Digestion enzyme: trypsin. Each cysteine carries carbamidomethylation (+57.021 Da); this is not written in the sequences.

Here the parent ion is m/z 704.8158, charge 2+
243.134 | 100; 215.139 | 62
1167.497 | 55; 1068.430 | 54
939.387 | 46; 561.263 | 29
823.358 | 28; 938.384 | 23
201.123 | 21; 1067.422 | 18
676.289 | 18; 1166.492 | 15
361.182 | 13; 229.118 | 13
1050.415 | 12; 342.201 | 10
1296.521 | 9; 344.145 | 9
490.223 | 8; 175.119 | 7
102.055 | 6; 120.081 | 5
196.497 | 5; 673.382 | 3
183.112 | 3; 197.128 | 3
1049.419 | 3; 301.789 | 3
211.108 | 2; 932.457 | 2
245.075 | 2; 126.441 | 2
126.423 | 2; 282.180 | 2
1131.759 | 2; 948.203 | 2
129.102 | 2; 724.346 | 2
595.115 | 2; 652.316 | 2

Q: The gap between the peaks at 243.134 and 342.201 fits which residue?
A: The step is 99.067; valine (V) has residue mass 99.068 and matches it.

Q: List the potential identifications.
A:
1. LEVEDFDAEGER (prob. 0.99)

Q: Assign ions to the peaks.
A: {"243.13": "b2", "215.14": "a2", "561.26": "y5", "823.36": "y7", "938.38": "y8", "201.12": "int(EV-CO)", "1067.42": "y9", "676.29": "y6", "1166.49": "y10", "361.18": "y3", "229.12": "int(EV)", "342.20": "b3", "344.15": "int(VED)", "490.22": "y4", "175.12": "y1", "102.06": "imm(E)", "120.08": "imm(F)", "1049.42": "y9-H2O", "211.11": "int(EV-H2O)", "245.08": "int(ED)"}

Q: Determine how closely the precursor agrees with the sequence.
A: Theoretical m/z = 704.8150, thus error = +1.2 ppm.